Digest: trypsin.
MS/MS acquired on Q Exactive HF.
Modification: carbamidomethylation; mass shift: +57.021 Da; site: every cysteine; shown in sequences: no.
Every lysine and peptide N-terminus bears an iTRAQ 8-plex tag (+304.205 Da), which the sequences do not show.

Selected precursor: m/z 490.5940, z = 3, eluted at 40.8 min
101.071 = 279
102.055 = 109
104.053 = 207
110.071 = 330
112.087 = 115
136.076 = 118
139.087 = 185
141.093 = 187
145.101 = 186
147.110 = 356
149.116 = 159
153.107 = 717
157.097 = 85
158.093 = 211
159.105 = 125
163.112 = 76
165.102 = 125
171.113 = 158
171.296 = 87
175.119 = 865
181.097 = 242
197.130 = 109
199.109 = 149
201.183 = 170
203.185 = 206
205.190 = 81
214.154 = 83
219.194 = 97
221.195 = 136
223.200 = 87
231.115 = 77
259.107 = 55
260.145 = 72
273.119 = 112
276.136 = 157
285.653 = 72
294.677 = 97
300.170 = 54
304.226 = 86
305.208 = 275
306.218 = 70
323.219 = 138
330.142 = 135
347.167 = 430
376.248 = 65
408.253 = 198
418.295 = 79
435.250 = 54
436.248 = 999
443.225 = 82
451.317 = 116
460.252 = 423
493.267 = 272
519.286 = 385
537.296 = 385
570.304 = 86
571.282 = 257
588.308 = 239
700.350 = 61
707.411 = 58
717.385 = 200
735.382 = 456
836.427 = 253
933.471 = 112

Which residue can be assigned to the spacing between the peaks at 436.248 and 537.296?
Subtraction gives 101.048, which matches the residue mass of threonine (T) (101.048).

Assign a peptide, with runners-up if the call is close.
MTPTFQLGDR
Match confidence: 99%
Next best: none found

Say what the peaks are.
101.071  imm. Q
104.053  imm. M
112.087  imm. R-17
158.093  y1-17
171.113  int(LG)
175.119  y1
181.097  int(TP-18)
199.109  int(TP)
273.119  y2-17
276.136  int(FQ)
285.653  y5-18^2
330.142  y3-17
347.167  y3
408.253  a1
436.248  b1
443.225  y4-17
460.252  y4
519.286  b2-18
537.296  b2
570.304  y5-18
571.282  y5-17
588.308  y5
717.385  b4-18
735.382  y6
836.427  y7
933.471  y8

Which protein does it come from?
Zona pellucida sperm-binding protein 3 (ZP3, A0A452FKU4), residues 195 to 204.